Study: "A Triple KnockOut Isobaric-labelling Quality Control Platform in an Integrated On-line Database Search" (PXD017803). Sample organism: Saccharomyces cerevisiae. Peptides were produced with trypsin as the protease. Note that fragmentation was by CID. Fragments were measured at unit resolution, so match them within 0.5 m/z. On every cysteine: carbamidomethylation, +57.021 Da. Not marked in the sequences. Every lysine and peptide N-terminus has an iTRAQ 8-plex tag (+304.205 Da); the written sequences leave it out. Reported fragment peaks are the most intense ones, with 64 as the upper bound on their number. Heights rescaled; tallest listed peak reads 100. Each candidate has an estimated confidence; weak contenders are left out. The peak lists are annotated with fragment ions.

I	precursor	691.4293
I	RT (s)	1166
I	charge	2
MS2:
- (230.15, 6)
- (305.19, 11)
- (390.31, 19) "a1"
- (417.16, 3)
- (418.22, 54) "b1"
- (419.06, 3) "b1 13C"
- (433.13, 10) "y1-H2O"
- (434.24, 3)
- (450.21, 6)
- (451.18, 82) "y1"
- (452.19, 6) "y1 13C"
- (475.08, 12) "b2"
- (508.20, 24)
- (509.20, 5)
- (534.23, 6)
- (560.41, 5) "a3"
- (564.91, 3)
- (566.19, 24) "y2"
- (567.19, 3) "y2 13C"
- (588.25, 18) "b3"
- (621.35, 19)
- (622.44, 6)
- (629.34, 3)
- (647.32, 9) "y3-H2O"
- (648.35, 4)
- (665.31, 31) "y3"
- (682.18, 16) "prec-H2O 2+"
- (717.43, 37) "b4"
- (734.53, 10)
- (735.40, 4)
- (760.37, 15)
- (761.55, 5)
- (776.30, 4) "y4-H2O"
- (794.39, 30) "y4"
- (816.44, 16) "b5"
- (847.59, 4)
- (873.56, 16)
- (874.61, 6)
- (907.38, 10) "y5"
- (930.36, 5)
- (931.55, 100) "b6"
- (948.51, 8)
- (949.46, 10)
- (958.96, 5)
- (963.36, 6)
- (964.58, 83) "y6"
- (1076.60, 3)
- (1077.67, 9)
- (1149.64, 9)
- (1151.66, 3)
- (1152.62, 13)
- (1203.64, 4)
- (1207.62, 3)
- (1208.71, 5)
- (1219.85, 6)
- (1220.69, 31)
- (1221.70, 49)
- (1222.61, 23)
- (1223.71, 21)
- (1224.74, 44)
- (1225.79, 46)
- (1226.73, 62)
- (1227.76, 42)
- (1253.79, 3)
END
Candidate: IGLEVDK (very strong)
Modified residues: only the fixed ones; Theoretical neutral mass: 1380.8438 Da; Matched intensity: 50%; Cleavages seen: 6 of 6; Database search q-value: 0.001; Protein's organism: Saccharomyces cerevisiae; Residues whose order the peaks leave open: none